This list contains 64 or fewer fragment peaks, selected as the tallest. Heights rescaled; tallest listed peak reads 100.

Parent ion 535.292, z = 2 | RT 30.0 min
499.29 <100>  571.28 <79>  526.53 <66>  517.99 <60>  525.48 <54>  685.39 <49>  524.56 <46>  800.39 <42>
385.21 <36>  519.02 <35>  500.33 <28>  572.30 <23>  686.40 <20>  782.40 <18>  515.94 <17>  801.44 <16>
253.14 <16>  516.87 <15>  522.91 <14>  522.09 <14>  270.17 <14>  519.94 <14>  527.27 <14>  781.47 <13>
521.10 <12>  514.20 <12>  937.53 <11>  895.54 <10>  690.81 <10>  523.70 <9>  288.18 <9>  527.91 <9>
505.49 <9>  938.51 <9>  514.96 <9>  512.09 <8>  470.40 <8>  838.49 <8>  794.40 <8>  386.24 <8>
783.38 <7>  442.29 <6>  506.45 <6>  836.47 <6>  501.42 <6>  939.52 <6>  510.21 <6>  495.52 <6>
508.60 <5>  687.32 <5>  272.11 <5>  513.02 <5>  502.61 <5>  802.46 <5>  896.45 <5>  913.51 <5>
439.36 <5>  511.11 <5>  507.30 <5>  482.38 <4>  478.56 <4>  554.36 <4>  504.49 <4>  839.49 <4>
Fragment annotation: y5 (499.29), y7 +GE (685.39), y8 +D (800.39), b2 +LR (270.17), b3 +D (385.21), b4 +G (442.29), b5 +E (571.28), b7 +PL (781.47), b8 +G (838.49), b9 +G (895.54), y3-NH3 (272.11), y8-H2O (782.40), b2-NH3 (253.14), b5-NH3 (554.36), prec-H2O^2+ (526.53), b3 isotope (386.24), y5 isotope (500.33), b5 isotope (572.30), y7 isotope (686.40), y8 isotope (801.44), b8 isotope (839.49), b9 isotope (896.45)
Likeliest peptide: LRDGEPLGGR
P(correct): 99%
Mods: none
Bonds covered: 7 of 9
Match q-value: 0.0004
Stretches of unproven order: L1-R2, P6-L7

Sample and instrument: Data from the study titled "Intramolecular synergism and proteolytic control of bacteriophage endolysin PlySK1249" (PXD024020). Species in the dataset: Streptococcus agalactiae FSL S3-026 and Streptococcus dysgalactiae subsp. equisimilis SK1249. Enzymatic digestion was performed using trypsin. Fragments were measured at unit resolution, so match them within 0.5 m/z.